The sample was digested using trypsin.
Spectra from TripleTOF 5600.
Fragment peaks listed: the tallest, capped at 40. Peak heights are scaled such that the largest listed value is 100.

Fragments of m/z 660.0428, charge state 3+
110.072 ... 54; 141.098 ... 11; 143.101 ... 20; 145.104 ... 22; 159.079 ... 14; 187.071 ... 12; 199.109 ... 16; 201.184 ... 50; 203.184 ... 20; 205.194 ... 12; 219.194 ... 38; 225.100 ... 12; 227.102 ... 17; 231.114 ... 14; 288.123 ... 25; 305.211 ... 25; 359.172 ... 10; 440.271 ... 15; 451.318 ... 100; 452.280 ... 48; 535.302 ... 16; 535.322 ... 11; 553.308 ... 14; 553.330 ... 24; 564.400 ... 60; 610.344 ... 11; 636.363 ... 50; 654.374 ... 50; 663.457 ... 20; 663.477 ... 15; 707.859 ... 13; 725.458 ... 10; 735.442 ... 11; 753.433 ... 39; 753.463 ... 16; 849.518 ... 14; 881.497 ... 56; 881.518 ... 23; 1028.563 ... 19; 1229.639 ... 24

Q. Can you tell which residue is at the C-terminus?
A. K = lysine.

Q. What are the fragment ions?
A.
internal GE 187.071
intact tag 305.211
y1+ 451.318
b1+ 452.280
b2-H2O+ 535.322
b2+ 553.330
y2+ 564.400
b3-H2O+ 636.363
b3+ 654.374
y3+ 663.477
b4-H2O+ 735.442
b4+ 753.433
b5+ 881.497
b6+ 1028.563

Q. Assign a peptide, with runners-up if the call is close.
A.
  (itraq8)-FTTVQFTGEVLK(itraq8) (0.99)

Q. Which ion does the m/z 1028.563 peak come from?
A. The ion observed at m/z 1028.563 is b6+. It represents the first 6 residues (FTTVQF), charge 1+.